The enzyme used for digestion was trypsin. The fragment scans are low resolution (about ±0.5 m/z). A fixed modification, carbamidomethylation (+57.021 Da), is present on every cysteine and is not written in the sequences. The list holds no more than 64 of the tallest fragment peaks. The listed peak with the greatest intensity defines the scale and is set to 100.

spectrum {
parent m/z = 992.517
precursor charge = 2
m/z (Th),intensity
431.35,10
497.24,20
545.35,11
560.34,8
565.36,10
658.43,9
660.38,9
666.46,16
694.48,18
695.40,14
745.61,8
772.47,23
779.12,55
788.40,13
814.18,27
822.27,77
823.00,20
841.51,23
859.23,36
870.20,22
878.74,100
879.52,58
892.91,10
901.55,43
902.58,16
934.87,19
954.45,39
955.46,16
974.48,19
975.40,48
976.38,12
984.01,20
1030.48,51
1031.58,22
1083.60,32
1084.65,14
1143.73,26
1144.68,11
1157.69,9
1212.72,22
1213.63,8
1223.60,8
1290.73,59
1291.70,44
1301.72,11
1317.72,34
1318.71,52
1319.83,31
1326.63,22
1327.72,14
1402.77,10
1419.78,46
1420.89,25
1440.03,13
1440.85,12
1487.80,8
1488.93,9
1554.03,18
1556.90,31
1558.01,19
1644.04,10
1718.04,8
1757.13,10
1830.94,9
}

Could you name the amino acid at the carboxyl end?
Residue: lysine (K).

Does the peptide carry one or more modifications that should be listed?
Yes - a heavy SILAC label on K16.

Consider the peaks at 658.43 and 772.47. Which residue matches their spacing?
The separation is 114.04, consistent with asparagine (N) at residue mass 114.04.

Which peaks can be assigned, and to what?
431.35 (y3), 545.35 (y4), 565.36 (b5), 658.43 (y5), 666.46 (a6), 694.48 (b6), 772.47 (y6), 779.12 (y12²⁺), 841.51 (b7), 859.23 (b14²⁺), 901.55 (y7), 902.58 (y7+i), 954.45 (b8), 955.46 (b8+i), 1030.48 (y8), 1031.58 (y8+i), 1083.60 (b9), 1084.65 (b9+i), 1143.73 (y9), 1144.68 (y9+i), 1212.72 (b10), 1213.63 (b10+i), 1290.73 (y10), 1291.70 (y10+i), 1326.63 (b11), 1327.72 (b11+i), 1402.77 (y11-NH3), 1419.78 (y11), 1420.89 (y11+i), 1556.90 (y12), 1558.01 (y12+i)

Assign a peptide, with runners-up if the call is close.
VQSLHEFLEENINYLK[+8.0142]
Assignment confidence: near certain, 99%
Also possible: none

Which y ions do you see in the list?
y3, y4, y5, y6, y7, y8, y9, y10, y11 and y12.

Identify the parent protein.
Putative pyridoxal phosphate-dependent acyltransferase (SAV0550, P60121), residues 2 to 17.